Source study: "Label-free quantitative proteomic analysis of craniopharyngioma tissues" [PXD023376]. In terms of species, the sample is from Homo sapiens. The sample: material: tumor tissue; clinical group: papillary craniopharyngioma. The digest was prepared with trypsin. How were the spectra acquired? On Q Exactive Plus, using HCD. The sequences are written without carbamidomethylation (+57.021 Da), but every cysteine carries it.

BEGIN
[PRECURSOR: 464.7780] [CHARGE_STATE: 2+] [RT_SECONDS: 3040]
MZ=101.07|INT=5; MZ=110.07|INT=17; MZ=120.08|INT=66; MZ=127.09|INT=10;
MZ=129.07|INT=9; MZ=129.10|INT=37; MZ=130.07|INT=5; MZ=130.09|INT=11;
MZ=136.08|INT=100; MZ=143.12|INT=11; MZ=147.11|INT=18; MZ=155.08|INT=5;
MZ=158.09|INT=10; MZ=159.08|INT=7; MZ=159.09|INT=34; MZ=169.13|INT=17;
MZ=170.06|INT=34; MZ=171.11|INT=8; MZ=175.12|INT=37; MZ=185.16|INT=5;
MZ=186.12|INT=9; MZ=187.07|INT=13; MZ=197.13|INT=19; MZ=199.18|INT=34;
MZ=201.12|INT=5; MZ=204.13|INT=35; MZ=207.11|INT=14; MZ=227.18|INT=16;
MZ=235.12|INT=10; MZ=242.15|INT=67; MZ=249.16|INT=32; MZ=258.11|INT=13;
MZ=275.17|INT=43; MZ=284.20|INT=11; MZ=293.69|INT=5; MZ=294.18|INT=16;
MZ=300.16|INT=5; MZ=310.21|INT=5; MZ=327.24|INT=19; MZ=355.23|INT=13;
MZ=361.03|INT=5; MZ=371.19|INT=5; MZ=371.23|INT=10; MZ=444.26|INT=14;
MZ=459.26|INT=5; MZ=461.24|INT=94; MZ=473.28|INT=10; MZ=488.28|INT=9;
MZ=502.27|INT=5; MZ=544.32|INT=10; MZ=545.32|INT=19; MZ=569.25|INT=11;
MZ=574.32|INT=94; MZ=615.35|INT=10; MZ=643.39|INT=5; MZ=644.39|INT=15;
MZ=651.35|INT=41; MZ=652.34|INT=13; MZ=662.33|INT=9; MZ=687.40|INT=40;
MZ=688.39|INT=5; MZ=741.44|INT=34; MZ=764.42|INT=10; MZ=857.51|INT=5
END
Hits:
1. AGLLLGEAGK (prob. 99%)
Mods: none
Formula: C41H73N11O13
Precursor error: +2.7 ppm
Backbone bonds with an ion: 8 of 9
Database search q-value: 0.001
Organism: Homo sapiens
Neutral mass: 927.541 Da
Residues whose order the peaks leave open: G6-E7
Labelled peaks:
* 101.07 = a2
* 129.07 = b2
* 129.10 = y1-H2O
* 130.09 = y1-NH3
* 147.11 = y1
* 186.12 = y2-H2O
* 204.13 = y2
* 242.15 = b3
* 258.11 = int GEA
* 275.17 = y3
* 284.20 = int GLL
* 300.16 = int LGE
* 327.24 = a4
* 355.23 = b4
* 461.24 = y5
* 574.32 = y6
* 687.40 = y7
* 764.42 = b9-H2O
* 857.51 = y9